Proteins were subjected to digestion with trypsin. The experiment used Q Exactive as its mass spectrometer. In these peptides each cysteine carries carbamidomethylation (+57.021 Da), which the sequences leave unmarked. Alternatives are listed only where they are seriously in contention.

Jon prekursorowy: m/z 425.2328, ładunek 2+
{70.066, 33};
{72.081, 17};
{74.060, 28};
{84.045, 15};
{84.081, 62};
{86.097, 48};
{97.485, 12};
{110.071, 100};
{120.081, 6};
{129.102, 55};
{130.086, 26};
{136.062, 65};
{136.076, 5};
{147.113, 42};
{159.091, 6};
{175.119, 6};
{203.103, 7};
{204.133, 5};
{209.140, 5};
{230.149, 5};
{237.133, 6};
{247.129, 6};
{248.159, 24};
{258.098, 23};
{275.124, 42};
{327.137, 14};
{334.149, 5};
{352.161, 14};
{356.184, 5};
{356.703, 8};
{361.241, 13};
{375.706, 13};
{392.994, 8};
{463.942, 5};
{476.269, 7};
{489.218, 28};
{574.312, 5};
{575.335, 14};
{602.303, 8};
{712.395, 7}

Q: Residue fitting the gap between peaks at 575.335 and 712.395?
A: With a residue mass of 137.059, histidine (H) matches the gap of 137.060.

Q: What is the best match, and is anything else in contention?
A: {"HHVDITK": "99%"}

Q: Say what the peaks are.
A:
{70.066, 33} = unknown;
{72.081, 17} = immonium V;
{74.060, 28} = immonium T;
{84.045, 15} = unknown;
{84.081, 62} = immonium K-NH3;
{86.097, 48} = immonium L/I;
{97.485, 12} = unknown;
{110.071, 100} = immonium H;
{120.081, 6} = unknown;
{129.102, 55} = y1-H2O;
{130.086, 26} = y1-NH3;
{136.062, 65} = unknown;
{136.076, 5} = unknown;
{147.113, 42} = y1;
{159.091, 6} = unknown;
{175.119, 6} = unknown;
{203.103, 7} = unknown;
{204.133, 5} = unknown;
{209.140, 5} = internal HV-CO;
{230.149, 5} = y2-H2O;
{237.133, 6} = internal HV;
{247.129, 6} = a2;
{248.159, 24} = y2;
{258.098, 23} = unknown;
{275.124, 42} = b2;
{327.137, 14} = unknown;
{334.149, 5} = unknown;
{352.161, 14} = internal HVD;
{356.184, 5} = b3-H2O;
{356.703, 8} = y6^2;
{361.241, 13} = y3;
{375.706, 13} = unknown;
{392.994, 8} = unknown;
{463.942, 5} = unknown;
{476.269, 7} = y4;
{489.218, 28} = b4;
{574.312, 5} = unknown;
{575.335, 14} = y5;
{602.303, 8} = b5;
{712.395, 7} = y6

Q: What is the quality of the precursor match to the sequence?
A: Calc. m/z 425.2325, error +0.7 ppm.

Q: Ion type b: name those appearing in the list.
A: b2, b4 and b5.

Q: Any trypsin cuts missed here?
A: There are none.